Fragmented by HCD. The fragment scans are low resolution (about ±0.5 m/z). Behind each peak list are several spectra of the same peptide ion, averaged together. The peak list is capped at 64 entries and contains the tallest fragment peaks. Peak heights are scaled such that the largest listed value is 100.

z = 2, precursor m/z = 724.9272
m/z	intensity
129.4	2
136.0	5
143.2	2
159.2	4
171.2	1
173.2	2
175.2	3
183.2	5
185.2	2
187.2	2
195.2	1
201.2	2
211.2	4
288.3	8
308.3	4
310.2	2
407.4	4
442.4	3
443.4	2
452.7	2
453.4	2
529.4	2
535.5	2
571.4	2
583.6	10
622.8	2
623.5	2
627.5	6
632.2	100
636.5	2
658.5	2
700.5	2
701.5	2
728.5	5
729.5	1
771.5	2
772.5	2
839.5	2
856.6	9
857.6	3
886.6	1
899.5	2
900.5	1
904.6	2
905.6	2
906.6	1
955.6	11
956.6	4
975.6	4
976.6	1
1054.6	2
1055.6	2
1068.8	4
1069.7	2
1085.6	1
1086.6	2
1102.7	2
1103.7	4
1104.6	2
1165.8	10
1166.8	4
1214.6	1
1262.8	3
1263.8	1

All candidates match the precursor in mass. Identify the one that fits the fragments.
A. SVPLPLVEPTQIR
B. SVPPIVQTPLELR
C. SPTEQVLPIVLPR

B; SVPPIVQTPLELR. The b and y ion matches total 8 for A, 12 for B and 4 for C.

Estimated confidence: 99%
Peak assignments: 632.2 [y11²⁺], 955.6 [y8], 1165.8 [y10], 583.6 [y10²⁺], 856.6 [y7], 288.3 [y2], 627.5 [y5], 728.5 [y6], 1068.8 [y9], 159.2 [a2], 956.6 [y8 M+1], 1166.8 [y10 M+1], 175.2 [y1], 1262.8 [y11], 857.6 [y7 M+1], 187.2 [b2], 1069.7 [y9 M+1], 729.5 [y6 M+1], 1263.8 [y11 M+1]